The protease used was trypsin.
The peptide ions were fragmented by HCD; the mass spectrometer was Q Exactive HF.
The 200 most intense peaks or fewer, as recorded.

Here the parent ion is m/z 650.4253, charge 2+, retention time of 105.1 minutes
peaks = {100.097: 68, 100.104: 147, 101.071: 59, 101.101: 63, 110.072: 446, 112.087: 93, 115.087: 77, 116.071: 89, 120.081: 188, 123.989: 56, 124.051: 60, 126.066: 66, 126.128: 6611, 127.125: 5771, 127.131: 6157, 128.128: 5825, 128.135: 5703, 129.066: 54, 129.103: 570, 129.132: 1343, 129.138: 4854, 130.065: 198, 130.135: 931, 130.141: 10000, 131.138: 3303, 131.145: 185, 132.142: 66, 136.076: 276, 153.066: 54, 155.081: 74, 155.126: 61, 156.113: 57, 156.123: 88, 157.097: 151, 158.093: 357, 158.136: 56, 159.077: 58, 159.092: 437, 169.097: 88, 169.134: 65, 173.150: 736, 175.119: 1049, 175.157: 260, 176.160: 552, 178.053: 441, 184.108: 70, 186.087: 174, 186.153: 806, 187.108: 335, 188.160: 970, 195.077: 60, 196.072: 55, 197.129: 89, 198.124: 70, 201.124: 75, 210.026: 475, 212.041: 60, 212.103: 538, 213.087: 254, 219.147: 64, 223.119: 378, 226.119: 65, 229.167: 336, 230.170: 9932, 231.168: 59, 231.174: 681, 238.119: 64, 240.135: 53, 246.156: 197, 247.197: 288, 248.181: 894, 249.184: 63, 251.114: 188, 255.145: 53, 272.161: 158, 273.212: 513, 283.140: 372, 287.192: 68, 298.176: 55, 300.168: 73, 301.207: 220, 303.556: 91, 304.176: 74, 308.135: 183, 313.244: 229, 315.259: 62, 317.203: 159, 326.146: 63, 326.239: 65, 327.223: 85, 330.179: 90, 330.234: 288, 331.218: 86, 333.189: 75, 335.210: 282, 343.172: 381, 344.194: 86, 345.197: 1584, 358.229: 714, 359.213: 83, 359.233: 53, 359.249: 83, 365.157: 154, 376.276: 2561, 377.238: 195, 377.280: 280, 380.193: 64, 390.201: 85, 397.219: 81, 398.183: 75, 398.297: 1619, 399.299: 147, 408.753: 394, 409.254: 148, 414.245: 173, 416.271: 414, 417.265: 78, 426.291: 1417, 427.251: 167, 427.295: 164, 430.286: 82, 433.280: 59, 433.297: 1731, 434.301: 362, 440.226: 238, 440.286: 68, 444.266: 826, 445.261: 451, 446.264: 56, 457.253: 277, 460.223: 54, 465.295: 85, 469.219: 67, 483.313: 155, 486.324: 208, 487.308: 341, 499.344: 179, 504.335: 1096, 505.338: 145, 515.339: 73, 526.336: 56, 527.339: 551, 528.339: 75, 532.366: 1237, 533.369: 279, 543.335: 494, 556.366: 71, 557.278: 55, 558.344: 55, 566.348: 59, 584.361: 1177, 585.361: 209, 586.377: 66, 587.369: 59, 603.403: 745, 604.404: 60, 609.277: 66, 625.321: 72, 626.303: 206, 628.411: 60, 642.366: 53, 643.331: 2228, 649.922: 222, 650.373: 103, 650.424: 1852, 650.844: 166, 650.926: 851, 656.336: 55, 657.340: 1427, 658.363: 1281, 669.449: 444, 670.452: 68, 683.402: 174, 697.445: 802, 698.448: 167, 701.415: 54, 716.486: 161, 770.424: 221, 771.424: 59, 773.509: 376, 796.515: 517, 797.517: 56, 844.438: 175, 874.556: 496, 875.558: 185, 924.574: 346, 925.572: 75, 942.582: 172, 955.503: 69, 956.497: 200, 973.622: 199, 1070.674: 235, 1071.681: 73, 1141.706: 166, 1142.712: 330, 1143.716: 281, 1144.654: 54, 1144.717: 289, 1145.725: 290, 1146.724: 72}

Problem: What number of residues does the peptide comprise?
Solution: Its length is 8 residues.

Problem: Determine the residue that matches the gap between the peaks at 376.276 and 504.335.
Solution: It works out to 128.059, which fits glutamine (Q) (residue mass 128.059).

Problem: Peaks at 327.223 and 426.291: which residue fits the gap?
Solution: Peak-to-peak difference 99.068; matches valine (V), residue mass 99.068.

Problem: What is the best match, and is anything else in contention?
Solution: (+229.16)-PVTGLVQK(+229.16) 0.99

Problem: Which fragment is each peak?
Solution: y1 (376.276); y2 (504.335); y3 (603.403); y4 (716.486); y5 (773.509); y6 (874.556); y7 (973.622); b1 (327.223); b2 (426.291); b3 (527.339); b4 (584.361); b5 (697.445); b6 (796.515); b7 (924.574); y1-NH3 (359.249); y2-H2O (486.324); y3-NH3 (586.377); b4-H2O (566.348); a2 (398.297); a3 (499.344); a4 (556.366); a5 (669.449); precursor²⁺ (650.424); internal TGL (272.161); immonium Q (101.071); whole tag (230.170); reporter (126.128); reporter (127.125); reporter (127.131); reporter (128.128); reporter (128.135); reporter (129.132); reporter (129.138); reporter (130.135); reporter (130.141); reporter (131.138); reporter (131.145); reporter isotope (132.142); whole tag isotope (231.174); y1 isotope (377.280); a2 isotope (399.299); b2 isotope (427.295); y2 isotope (505.338); b3 isotope (528.339); b4 isotope (585.361); y3 isotope (604.404); precursor²⁺ isotope (650.926); a5 isotope (670.452); b5 isotope (698.448); b6 isotope (797.517); y6 isotope (875.558); b7 isotope (925.572)

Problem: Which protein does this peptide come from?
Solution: Geranylgeranyl diphosphate reductase, chloroplastic (EMIHUDRAFT_432259, R1C779), residues 145 to 152; number of other genes with the same peptide: 1.

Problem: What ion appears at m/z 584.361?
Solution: The ion b4 gives the peak at m/z 584.361; it corresponds to the first 4 residues (PVTG), charge 1+.